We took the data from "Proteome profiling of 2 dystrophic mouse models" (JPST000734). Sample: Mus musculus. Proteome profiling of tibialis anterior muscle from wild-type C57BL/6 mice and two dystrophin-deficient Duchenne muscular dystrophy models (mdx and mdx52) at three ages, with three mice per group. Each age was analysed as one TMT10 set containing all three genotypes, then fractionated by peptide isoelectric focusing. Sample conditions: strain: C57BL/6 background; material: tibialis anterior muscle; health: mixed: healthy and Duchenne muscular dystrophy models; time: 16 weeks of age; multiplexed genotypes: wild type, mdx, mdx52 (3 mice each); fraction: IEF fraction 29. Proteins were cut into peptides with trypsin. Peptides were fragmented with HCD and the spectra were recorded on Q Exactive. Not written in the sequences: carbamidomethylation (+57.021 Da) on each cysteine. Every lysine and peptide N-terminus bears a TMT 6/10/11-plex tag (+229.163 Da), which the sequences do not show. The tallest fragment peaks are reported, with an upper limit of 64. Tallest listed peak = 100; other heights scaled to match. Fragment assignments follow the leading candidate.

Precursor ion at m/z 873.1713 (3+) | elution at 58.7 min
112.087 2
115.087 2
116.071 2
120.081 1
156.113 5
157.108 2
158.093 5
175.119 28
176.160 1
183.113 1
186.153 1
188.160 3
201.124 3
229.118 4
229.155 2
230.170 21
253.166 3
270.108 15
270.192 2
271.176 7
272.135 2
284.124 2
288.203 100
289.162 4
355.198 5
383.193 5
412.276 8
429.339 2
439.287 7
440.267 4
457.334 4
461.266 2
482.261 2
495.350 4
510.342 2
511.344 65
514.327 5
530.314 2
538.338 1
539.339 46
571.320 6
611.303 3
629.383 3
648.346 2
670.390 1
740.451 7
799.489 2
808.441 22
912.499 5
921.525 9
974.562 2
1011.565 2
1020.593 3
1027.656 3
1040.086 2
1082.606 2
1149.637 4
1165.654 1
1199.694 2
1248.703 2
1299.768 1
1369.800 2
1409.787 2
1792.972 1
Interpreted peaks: {"imm. R-NH3": 112.087, "y1-H2O": 157.108, "y1-NH3": 158.093, "y1": 175.119, "int DI-CO": 201.124, "int DI": 229.118, "whole tag": 230.170, "int PGD": 270.108, "y2-H2O": 270.192, "y2-NH3": 271.176, "int PAD": 284.124, "y2": 288.203, "int PGDI": 383.193, "a2": 412.276, "int KV-CO": 429.339, "b2": 440.267, "int KV": 457.334, "int PGDIV": 482.261, "a3": 511.344, "y7++": 514.327, "int GDK": 530.314, "b3": 539.339, "y5": 571.320, "int PGDIVE": 611.303, "int VGDK": 629.383, "y6": 670.390, "b6": 808.441, "b7": 921.525, "b15++": 974.562, "b8": 1020.593, "y7": 1027.656, "y18++": 1040.086, "b9": 1149.637, "b19++": 1165.654, "y9": 1199.694, "b10": 1248.703, "y11": 1369.800}
Suggested sequence: D[Dehydrated]IVPGDIVEVAVGDKVPADIR - 65%; D[Dehydrated]IVPGDIVEVAVGDKVPADLR - 25%
Leucine and isoleucine cannot be told apart here.
Observed mass: 2616.492 Da